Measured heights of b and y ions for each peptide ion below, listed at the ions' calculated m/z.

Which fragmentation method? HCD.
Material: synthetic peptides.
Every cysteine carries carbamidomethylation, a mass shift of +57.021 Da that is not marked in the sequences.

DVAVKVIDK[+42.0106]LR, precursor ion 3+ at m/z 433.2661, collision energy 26
	[175.119,30] <y1>
	[215.103,260] <b2>
	[286.140,40] <b3>
	[288.203,30] <y2>
	[385.208,10] <b4>
	[457.295,579] <y7^2+>
	[458.309,180] <y3>
	[506.829,160] <y8^2+>
	[542.348,999] <y9^2+>
	[573.336,240] <y4>
	[591.882,10] <y10^2+>
	[612.372,40] <b6>
	[686.420,470] <y5>
	[785.488,470] <y6>
	[913.583,130] <y7>

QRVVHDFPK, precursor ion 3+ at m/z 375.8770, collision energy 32
	[147.113,150] <y1>
	[192.621,10] <b3^2+>
	[244.166,330] <y2>
	[285.167,140] <b2>
	[310.685,190] <b5^2+>
	[322.164,60] <y5^2+>
	[368.198,999] <b6^2+>
	[384.235,170] <b3>
	[391.234,90] <y3>
	[441.733,130] <b7^2+>
	[483.304,380] <b4>
	[506.261,70] <y4>
	[620.363,40] <b5>
	[643.320,40] <y5>
	[735.390,180] <b6>
	[882.458,40] <b7>

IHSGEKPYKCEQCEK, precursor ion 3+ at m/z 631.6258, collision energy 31
	[147.113,40] <y1>
	[251.150,450] <b2>
	[338.182,60] <b3>
	[436.186,40] <y3>
	[564.245,30] <y4>
	[685.316,80] <y10^2+>
	[778.348,120] <y12^2+>
	[821.864,999] <y13^2+>
	[853.318,120] <y6>
	[890.393,70] <y14^2+>
	[912.457,40] <b8>
	[981.413,40] <y7>
	[1241.529,120] <y9>

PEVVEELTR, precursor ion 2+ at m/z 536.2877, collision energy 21
	[175.119,50] <y1>
	[227.103,999] <b2>
	[276.167,70] <y2>
	[326.171,629] <b3>
	[389.251,70] <y3>
	[423.240,20] <y7^2+>
	[425.239,260] <b4>
	[487.761,20] <y8^2+>
	[518.293,190] <y4>
	[554.282,110] <b5>
	[647.336,480] <y5>
	[683.325,50] <b6>
	[746.404,629] <y6>
	[796.409,60] <b7>
	[845.473,929] <y7>
	[897.456,20] <b8>
	[974.515,200] <y8>

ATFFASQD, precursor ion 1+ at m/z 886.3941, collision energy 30
	[173.092,200] <b2>
	[262.103,919] <y2>
	[320.160,999] <b3>
	[349.135,679] <y3>
	[420.173,320] <y4>
	[467.229,959] <b4>
	[538.266,440] <b5>
	[567.241,360] <y5>

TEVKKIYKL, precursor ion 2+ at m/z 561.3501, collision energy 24
	[231.098,200] <b2>
	[260.197,80] <y2>
	[330.166,60] <b3>
	[423.260,40] <y3>
	[446.305,290] <y7^2+>
	[495.803,999] <b8^2+>
	[510.826,40] <y8^2+>
	[536.344,30] <y4>
	[586.356,40] <b5>
	[664.439,70] <y5>
	[699.440,50] <b6>
	[792.534,80] <y6>
	[862.503,110] <b7>
	[891.603,170] <y7>